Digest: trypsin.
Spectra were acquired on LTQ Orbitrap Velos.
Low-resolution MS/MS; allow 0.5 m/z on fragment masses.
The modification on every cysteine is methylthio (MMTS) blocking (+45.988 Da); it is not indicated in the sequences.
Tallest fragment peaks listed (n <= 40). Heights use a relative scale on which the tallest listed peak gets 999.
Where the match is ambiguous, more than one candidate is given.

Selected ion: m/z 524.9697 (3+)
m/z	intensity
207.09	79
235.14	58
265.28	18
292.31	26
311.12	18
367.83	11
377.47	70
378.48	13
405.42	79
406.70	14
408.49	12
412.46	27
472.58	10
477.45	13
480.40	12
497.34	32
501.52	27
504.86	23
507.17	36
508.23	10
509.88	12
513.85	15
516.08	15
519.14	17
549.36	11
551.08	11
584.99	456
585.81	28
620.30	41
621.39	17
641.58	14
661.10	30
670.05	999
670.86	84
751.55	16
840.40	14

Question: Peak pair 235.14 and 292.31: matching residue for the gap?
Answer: The residue mass of glycine (G) is 57.02, which matches the gap of 57.17.

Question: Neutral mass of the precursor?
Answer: First m/z − 1.00728, then × 3: 1571.887 Da.

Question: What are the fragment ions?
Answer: 620.30 (y4), 584.99 (y9++), 670.05 (y11++), 235.14 (b2), 292.31 (b3), 405.42 (b4), 661.10 (y11-H2O++), 207.09 (a2), 621.39 (y4 13C)

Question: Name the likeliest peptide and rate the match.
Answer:
1. AYGIPKPIITWWK [secure, 99%]

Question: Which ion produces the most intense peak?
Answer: Peak m/z 670.05 -> y11++: the last 11 residues (GIPKPIITWWK), charge 2+.

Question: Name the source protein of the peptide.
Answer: Uncharacterized protein (BEMITA_LOCUS10846, A0A9P0AKB1), residues 2477 to 2489.